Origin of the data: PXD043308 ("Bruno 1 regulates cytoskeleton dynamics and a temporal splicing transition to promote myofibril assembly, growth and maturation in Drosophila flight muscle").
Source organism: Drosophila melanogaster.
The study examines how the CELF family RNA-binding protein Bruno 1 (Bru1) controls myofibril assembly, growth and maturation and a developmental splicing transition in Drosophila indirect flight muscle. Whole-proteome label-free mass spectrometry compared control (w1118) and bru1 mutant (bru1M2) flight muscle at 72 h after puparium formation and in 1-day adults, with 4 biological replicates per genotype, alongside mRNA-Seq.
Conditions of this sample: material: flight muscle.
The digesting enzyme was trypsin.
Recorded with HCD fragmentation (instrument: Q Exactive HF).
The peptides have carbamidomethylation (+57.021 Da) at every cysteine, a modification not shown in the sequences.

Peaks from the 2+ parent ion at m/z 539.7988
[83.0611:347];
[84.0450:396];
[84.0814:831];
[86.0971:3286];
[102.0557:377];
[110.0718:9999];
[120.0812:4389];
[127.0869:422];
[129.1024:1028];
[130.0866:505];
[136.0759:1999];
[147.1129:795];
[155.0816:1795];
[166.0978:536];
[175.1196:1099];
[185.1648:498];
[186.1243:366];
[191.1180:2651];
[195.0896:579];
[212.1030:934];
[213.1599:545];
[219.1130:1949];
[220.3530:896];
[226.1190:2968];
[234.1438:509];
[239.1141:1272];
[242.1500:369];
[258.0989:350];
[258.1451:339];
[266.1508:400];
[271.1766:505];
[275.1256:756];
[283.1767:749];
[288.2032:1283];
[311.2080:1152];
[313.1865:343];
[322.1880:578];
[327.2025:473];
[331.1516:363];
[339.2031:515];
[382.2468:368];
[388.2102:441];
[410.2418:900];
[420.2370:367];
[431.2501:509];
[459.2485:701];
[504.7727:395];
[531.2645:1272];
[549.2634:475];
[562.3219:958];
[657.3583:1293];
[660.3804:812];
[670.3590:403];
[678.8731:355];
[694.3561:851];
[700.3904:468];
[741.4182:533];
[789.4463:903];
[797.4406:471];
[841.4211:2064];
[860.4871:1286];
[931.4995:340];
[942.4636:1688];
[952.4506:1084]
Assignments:
84.0814,Imm-K-NH3
86.0971,Imm-L/I
120.0812,Imm-F
129.1024,y1-H2O
130.0866,y1-NH3
147.1129,y1
191.1180,a2
219.1130,b2
234.1438,y2
242.1500,AAV internal
258.1451,GIS internal
562.3219,y6
789.4463,y9
860.4871,y10
Peptide call: FAAGGISAAVSK
Confidence: 0.80
Could also be: anything else (confidence 0.20)
Observed mass: 1077.583 Da